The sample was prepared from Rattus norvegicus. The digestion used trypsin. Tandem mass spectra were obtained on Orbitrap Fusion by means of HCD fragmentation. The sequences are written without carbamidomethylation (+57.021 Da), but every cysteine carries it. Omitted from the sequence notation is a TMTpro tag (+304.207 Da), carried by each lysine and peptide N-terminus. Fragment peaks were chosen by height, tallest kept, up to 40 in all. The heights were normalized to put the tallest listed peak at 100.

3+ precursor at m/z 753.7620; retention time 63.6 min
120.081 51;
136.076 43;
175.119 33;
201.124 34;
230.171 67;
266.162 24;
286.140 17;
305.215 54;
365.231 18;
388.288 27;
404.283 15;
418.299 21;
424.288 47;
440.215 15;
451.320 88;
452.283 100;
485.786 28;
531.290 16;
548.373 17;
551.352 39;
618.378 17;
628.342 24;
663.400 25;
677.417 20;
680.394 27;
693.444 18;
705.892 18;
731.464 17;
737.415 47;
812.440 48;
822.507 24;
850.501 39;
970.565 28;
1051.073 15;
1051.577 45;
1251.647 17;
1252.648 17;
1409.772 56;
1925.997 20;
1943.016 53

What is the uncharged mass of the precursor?
Neutral mass = 3 × (m/z − 1.00728) = 2258.264 Da.

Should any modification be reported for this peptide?
No, none.

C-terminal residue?
Lysine, symbol K.

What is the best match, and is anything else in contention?
- FVEGLPINDFSREK [confident]

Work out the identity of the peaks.
b1+ = 452.283; y1+ = 451.320; y9+ = 1409.772; intact tag = 305.215; Imm-F = 120.081; b4+ = 737.415; a1+ = 424.288; b2+ = 551.352; b5+ = 850.501; y5+ = 970.565; y5++ = 485.786; b3+ = 680.394; a5+ = 822.507; internal VEG = 286.140; internal PIND = 440.215